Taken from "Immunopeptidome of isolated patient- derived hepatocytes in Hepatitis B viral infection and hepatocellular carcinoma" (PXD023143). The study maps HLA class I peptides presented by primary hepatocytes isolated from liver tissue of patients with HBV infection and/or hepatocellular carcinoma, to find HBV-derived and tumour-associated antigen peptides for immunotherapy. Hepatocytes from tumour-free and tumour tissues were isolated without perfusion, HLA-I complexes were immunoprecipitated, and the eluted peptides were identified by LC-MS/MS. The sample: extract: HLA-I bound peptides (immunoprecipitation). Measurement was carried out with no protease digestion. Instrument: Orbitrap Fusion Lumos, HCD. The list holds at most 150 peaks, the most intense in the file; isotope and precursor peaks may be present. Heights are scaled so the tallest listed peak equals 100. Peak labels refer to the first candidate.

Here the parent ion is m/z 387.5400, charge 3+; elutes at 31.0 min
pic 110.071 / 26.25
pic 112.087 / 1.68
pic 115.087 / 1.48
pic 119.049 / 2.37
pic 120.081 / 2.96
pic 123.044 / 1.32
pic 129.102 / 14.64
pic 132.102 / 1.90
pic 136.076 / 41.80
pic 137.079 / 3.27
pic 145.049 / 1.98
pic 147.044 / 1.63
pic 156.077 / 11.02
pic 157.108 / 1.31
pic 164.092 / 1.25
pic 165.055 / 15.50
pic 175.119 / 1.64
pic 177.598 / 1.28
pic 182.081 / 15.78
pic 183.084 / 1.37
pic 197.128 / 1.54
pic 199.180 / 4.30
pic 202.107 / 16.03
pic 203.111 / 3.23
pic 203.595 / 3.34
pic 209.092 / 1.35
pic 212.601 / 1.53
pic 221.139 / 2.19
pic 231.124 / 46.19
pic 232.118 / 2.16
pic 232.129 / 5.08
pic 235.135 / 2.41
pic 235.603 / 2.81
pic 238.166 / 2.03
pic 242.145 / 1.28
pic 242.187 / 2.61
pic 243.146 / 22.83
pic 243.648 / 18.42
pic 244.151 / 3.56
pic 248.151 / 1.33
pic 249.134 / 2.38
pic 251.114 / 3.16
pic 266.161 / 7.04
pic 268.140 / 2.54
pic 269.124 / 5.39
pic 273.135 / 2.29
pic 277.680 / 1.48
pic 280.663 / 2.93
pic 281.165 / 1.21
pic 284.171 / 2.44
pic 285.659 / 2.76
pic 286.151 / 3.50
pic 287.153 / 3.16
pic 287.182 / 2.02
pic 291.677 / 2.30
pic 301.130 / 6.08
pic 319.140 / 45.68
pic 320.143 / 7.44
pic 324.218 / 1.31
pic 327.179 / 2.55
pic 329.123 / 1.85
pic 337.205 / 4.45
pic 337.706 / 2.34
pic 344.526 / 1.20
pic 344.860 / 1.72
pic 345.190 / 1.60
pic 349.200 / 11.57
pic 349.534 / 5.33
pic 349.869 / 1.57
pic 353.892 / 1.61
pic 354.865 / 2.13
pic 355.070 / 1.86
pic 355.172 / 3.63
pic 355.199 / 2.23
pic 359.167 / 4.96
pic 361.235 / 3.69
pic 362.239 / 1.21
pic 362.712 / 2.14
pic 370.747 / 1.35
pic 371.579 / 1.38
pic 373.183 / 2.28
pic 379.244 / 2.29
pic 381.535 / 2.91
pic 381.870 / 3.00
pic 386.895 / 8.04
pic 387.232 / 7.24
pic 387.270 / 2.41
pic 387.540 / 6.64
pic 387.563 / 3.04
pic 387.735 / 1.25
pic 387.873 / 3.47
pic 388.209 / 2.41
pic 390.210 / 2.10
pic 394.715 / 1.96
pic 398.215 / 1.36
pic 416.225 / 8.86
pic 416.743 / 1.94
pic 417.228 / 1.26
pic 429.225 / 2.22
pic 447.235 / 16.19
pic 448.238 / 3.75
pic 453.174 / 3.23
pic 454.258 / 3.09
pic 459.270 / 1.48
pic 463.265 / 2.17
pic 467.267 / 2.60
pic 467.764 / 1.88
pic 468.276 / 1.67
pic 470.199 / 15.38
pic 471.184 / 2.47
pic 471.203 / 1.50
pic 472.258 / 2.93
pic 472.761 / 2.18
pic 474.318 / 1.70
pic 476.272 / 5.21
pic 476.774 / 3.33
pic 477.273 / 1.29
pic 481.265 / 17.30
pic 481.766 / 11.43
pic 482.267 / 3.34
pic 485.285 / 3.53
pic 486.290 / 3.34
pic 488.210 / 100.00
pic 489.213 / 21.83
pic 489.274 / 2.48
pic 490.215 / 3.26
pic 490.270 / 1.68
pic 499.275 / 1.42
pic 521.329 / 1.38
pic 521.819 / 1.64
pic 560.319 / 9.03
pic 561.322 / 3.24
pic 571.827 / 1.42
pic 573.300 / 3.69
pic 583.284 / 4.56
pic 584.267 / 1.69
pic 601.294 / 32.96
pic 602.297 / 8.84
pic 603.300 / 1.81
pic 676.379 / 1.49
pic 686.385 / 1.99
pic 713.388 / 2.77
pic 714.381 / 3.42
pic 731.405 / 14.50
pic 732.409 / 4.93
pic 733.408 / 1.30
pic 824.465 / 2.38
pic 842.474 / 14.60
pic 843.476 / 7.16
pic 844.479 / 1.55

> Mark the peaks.
y1 +Y at 182.081, y2 +H at 319.140, y3 +K at 447.235, y4 +I at 560.319, y4^2 at 280.663, y5^2 +L at 337.205, y6^2 +D at 394.715, y8^3 +RS at 344.526, b2 +ER at 286.151, b3 +S at 373.183, b4 +D at 488.210, b5 +L at 601.294, b6 +I at 714.381, b7 +K at 842.474, b8^2 +H at 490.270, y2-H2O at 301.130, y7-H2O^2 at 429.225, b2-H2O at 268.140, b2-NH3 at 269.124, b3-H2O at 355.172, b4-H2O at 470.199, b4-NH3 at 471.184, b4-H2O^2 at 235.603, b5-H2O at 583.284, b5-NH3 at 584.267, b7-H2O at 824.465, b8-H2O^2 at 481.265, a3 at 345.190, a5 at 573.300, a6 at 686.385, precursor-H2O^3 at 381.535, precursor^3 at 387.540, internal KH-CO at 238.166, internal IK at 242.187, internal KH at 266.161, internal RSD at 359.167, internal IKH at 379.244, immonium H at 110.071, immonium R-NH3 at 112.087, immonium Y at 136.076, immonium Y M+1 at 137.079, y1 M+1 at 183.084, y4^2 M+1 at 281.165, y2 M+1 at 320.143, y5^2 M+1 at 337.706, precursor-H2O^3 M+1 at 381.870, precursor^3 M+1 at 387.873, precursor^3 M+2 at 388.209, y3 M+1 at 448.238, b4-H2O M+1 at 471.203, b8-H2O^2 M+1 at 481.766, b8-H2O^2 M+2 at 482.267, b4 M+1 at 489.213, b4 M+2 at 490.215, y4 M+1 at 561.322, b5 M+1 at 602.297, b5 M+2 at 603.300, b7 M+1 at 843.476, b7 M+2 at 844.479

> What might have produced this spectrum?
ERSDLIKHY 99%